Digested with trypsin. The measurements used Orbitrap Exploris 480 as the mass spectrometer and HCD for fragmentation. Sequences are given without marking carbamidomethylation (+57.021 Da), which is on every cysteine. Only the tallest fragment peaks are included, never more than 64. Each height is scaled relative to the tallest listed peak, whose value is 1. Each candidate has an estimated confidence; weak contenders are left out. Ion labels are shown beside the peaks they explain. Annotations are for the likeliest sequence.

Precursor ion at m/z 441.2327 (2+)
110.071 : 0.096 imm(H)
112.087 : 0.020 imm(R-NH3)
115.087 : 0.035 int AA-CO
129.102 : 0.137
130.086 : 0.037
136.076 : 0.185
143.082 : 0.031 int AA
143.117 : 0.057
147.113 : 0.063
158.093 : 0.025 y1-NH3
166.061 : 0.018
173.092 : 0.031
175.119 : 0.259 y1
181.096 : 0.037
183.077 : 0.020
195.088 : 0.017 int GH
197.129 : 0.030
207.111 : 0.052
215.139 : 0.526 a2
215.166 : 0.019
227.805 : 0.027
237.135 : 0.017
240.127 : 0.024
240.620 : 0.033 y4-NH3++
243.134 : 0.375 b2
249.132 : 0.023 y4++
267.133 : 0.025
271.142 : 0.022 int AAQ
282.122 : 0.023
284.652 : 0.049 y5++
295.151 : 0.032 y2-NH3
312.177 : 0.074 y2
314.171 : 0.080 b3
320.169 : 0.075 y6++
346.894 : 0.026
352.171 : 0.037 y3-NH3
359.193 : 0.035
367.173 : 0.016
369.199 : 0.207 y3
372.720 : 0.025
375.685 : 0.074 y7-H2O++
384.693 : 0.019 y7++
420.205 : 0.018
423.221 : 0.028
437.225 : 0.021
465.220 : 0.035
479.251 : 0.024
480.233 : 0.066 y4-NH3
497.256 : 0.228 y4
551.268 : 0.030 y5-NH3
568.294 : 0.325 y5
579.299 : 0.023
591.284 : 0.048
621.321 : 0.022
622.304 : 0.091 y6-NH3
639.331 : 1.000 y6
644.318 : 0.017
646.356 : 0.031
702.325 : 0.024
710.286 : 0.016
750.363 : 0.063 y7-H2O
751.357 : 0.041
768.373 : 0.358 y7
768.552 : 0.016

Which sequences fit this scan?
LEAAQGHR
Confidence: 99%

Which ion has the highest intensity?
What appears at m/z 639.331 is y6, namely the last 6 residues (AAQGHR), charge 1+.

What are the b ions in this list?
b2 and b3.

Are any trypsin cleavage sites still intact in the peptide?
No site was missed.

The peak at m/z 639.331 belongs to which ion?
The peak at m/z 639.331 belongs to y6, i.e. the last 6 residues (AAQGHR), charge 1+.